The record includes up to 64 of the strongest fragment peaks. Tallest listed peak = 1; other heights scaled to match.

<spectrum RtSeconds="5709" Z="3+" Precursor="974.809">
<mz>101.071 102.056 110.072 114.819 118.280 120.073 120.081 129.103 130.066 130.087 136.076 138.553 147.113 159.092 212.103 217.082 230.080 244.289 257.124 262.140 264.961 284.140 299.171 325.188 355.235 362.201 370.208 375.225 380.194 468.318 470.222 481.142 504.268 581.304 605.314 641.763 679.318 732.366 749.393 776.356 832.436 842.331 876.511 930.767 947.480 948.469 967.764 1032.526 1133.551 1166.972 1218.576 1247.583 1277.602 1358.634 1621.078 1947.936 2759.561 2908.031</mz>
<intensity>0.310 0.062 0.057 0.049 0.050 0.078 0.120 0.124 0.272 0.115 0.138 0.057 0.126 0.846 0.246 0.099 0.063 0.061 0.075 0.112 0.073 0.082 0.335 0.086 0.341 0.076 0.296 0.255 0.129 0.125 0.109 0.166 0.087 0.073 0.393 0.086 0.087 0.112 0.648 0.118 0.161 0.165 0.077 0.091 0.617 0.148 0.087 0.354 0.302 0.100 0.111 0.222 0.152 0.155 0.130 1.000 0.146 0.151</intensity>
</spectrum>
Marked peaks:
- y(1), 147.113
- y(2), 262.140
- y(3), 375.225
- y(4), 504.268
- y(5), 605.314
- y(7), 832.436
- y(9), 1133.551
- y(10), 1247.583
- b(3), 299.171
- b(4), 370.208
- b(6), 581.304
- b(8), 749.393
- b(10), 1032.526
- y(1)-H2O, 129.103
- y(1)-NH3, 130.087
- y(11)-NH3, 1358.634
- y(11)-H2O++, 679.318
- b(8)-NH3, 732.366
- PN internal, 212.103
- SE internal, 217.082
- GQA internal, 257.124
- PW internal, 284.140
- APNP internal, 380.194
- PWW internal, 470.222
- imm Q, 101.071
- imm E, 102.056
- imm W, 159.092
Rank 1: LGQAPNPAPWWISEQNWDNITELDK [0.99]
PTMs: none | Formula: C133H192N34O41 | Theoretical neutral mass: 2921.3984 Da | Backbone bonds with an ion: 13 of 24 | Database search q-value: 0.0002 | Residues whose order the peaks leave open: L1-Q3, P5-N6, P7-A8, P9-W10, W11-Q15, W17-D18, N19-I20

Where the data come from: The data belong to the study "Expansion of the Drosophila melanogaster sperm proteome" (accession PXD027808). The biological source of the sample is Drosophila melanogaster. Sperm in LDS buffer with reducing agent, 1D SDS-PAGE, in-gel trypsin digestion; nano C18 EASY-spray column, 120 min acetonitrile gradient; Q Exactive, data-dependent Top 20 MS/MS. Recorded for this sample: strain: w1118; material: sperm from seminal vesicles; time: 7 days old; medium: cornmeal medium. Proteins were cut into peptides with trypsin. Data were collected on Q Exactive.